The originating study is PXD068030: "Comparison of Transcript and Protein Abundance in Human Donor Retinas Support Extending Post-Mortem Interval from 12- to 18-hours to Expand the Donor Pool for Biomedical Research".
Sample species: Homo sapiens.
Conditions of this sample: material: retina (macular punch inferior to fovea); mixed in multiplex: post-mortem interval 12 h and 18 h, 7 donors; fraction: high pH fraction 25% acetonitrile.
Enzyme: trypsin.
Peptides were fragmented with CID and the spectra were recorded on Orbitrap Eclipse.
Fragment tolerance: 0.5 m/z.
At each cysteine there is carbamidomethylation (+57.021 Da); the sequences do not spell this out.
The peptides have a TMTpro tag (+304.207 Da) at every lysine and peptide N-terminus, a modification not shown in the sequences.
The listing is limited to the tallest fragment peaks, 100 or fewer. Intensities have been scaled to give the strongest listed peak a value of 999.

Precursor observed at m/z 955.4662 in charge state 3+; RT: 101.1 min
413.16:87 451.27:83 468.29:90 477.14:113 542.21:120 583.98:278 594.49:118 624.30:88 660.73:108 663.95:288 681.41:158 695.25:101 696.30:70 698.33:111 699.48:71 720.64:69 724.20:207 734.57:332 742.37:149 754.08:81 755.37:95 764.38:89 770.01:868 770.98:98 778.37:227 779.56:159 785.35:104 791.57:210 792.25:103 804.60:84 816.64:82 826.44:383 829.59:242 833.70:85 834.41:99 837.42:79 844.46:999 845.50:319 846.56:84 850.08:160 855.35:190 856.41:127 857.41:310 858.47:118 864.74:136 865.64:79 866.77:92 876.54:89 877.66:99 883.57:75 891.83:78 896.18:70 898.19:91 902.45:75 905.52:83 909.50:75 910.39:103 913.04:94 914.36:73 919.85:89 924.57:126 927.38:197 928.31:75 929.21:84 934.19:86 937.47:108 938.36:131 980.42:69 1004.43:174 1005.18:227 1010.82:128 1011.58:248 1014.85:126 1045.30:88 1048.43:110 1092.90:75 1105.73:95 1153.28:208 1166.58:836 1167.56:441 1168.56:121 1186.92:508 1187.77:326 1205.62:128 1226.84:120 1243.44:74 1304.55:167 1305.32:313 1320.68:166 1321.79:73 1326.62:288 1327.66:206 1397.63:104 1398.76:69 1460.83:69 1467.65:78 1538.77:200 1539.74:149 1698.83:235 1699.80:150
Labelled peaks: 844.46 [b4], 770.01 [b10^2+], 1166.58 [y11], 1167.56 [y11 isotope], 826.44 [b4-H2O], 734.57 [b9^2+], 845.50 [b4 isotope], 857.41 [y8], 663.95 [y12^2+], 1326.62 [y12], 583.98 [y11^2+], 1698.83 [b11], 1153.28 [b17-H2O^2+], 1327.66 [y12 isotope], 1538.77 [b10], 1004.43 [b14^2+], 1304.55 [b20^2+], 1320.68 [b8], 850.08 [b11^2+], 681.41 [b3], 1699.80 [b11 isotope], 742.37 [y7], 1539.74 [b10 isotope], 1205.62 [b7], 542.21 [y5], 1226.84 [b18^2+], 858.47 [y8 isotope], 1397.63 [y13], 1105.73 [b16^2+], 468.29 [b1], 413.16 [y4], 1467.65 [b9], 1321.79 [b8 isotope], 1398.76 [y13 isotope]
Top candidate: YNVYPTYDFACPIVDSIEGVTH
Estimated confidence: 0.99
PTMs: only the fixed ones
Molecular formula: C125[13C]7H191N27[15N]2O40S
Precursor error: +2.4 ppm
Backbone bonds with an ion: 14 of 21
Protein's organism: Homo sapiens
Cleavage: one end was not made by the enzyme
Order not shown by the fragments: N2-V3, P5-Y7, P12-V14, G19-V20, T21-H22